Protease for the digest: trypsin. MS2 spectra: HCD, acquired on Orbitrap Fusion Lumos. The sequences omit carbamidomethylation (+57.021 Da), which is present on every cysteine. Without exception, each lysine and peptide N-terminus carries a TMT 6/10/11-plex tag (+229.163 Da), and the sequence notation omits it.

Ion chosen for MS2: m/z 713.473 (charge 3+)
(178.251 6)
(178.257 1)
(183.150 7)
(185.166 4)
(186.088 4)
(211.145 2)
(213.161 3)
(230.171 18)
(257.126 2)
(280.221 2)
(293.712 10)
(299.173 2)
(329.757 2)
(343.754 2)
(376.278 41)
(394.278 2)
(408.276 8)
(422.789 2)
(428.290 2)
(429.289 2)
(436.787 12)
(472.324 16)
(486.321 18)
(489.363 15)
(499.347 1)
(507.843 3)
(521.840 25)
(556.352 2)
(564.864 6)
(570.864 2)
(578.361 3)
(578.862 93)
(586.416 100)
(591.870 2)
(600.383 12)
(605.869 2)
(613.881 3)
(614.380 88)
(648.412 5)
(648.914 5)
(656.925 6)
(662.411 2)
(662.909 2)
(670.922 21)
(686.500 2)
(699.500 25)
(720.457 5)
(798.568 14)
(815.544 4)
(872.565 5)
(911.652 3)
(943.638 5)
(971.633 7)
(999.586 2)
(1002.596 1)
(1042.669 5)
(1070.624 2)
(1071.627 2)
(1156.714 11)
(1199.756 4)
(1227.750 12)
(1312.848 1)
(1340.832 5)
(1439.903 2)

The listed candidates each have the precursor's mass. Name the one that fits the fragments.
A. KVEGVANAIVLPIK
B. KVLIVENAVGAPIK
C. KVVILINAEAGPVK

A fits best. Matches among the b and y ions: 25 for A, 7 for B and 3 for C.

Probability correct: 99%
Marked peaks:
183.150	int LP-CO
185.166	int IV-CO
186.088	int AN
211.145	int LP
213.161	int IV
230.171	whole tag
257.126	int ANA
293.712	y3 2+
299.173	int NAI
343.754	b2 2+
376.278	y1
408.276	b3 2+
436.787	b4 2+
486.321	b5 2+
489.363	y2
521.840	b6 2+
578.862	b7 2+
586.416	y3
605.869	b8-NH3 2+
614.380	b8 2+
662.411	b9-NH3 2+
662.909	b9-NH3 2+ isotope
670.922	b9 2+
686.500	b2
699.500	y4
720.457	b10 2+
798.568	y5
815.544	b3
872.565	b4
911.652	y6
943.638	a5
971.633	b5
1042.669	b6
1156.714	b7
1199.756	a8
1227.750	b8
1312.848	a9
1340.832	b9
1439.903	b10